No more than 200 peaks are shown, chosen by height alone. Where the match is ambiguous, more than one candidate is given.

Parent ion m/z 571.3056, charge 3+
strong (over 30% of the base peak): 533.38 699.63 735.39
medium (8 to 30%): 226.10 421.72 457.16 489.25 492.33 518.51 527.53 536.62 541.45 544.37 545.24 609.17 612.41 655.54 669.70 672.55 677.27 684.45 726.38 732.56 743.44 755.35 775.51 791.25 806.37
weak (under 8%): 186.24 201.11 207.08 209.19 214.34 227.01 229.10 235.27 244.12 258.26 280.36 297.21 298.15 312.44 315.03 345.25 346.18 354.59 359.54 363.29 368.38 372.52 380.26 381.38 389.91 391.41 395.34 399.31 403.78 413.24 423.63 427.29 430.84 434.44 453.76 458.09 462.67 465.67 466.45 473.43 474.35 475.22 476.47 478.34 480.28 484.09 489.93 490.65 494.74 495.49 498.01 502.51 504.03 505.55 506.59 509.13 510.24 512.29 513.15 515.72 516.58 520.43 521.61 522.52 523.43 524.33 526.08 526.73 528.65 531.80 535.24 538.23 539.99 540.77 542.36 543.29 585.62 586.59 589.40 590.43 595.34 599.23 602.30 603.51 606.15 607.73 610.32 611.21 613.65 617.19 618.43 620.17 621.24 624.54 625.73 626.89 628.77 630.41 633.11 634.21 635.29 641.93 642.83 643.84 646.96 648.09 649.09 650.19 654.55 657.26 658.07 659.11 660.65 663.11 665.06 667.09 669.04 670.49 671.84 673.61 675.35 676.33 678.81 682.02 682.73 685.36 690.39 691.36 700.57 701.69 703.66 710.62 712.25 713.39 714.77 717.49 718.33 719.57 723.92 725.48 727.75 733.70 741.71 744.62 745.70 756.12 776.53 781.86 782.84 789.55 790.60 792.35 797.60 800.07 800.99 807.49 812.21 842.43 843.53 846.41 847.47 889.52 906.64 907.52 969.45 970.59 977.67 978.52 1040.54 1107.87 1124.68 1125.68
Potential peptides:
* DKAYQEAYAKAKNVI: 99%
Modified residues: none | Elemental formula: C77H122N20O24 | Error: +0.5 ppm | Bonds covered: 11 of 14 | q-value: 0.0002 | From protein: Eukaryotic translation initiation factor 3 subunit A (tif32, O74760) | Location: 756-770
Ions assigned:
735.39 b6
533.38 y14^3
699.63 y12^2
791.25 b14^2
226.10 b2-H2O
544.37 y5
743.44 y7
489.25 y9^2
684.45 b12^2
806.37 b7
732.56 b13-H2O^2
672.55 y6
807.49 b7 isotope
906.64 y8
1040.54 b9
244.12 b2
969.45 b8
907.52 y8 isotope
478.34 b4
673.61 y6 isotope
345.25 y3
970.59 b8 isotope
744.62 y7 isotope

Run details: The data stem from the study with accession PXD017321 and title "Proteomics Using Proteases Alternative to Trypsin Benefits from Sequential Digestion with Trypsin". The sample is from Schizosaccharomyces pombe OY26. Acquired on LTQ Orbitrap Elite with CID. Fragment masses are of low resolution, good to about 0.5 m/z.